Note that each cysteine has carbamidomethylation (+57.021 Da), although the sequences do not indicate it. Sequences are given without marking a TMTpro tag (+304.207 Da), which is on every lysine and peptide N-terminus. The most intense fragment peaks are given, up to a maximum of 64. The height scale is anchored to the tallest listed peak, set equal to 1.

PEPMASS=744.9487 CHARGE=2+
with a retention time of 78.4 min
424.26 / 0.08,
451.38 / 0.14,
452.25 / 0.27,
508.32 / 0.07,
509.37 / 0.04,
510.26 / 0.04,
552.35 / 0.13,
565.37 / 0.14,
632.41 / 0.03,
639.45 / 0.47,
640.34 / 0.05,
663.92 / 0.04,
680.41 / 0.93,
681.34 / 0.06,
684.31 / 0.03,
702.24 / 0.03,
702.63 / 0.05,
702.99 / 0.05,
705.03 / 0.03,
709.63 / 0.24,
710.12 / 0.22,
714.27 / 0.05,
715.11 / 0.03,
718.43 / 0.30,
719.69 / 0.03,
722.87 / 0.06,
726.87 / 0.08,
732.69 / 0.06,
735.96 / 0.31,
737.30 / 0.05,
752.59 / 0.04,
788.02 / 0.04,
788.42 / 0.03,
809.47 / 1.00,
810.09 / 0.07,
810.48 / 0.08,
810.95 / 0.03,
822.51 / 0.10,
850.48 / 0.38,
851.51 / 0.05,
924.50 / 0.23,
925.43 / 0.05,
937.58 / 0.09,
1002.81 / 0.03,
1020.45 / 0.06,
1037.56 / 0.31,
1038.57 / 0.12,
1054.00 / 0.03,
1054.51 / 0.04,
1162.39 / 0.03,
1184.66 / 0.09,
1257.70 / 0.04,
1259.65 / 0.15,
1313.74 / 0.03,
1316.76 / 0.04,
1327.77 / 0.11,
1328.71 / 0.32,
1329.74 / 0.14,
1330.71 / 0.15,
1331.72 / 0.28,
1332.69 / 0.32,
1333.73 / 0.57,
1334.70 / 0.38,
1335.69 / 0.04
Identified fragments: 451.38 is y1 +K | 552.35 is y2 +T | 639.45 is y3 +S | 752.59 is y4 +I | 809.47 is y5 +G | 924.50 is y6 +D | 1037.56 is y7 +L | 452.25 is b1 +F | 565.37 is b2 +L | 680.41 is b3 +D | 737.30 is b4 +G | 850.48 is b5 +I | 937.58 is b6 +S | 424.26 is a1 | 822.51 is a5 | 735.96 is precursor-H2O 2+ | 640.34 is y3 iso1 | 681.34 is b3 iso1 | 851.51 is b5 iso1 | 925.43 is y6 iso1
Best candidate: FLDGISTK, very strong, 99%
Molecular formula: C56[13C]14H115N11[15N]4O19
Calculated monoisotopic mass: 1487.8845 Da
Precursor error: -1.1 ppm
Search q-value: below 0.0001
Measured neutral mass: 1487.883 Da

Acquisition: The specimen is from Streptomyces formicae. Sample details: material: whole-cell biomass; medium: SFM agar; time: 5 days growth. The proteins had been digested by trypsin. Data were collected with CID fragmentation on Orbitrap Eclipse. Expect fragment mass errors of up to 0.5 m/z.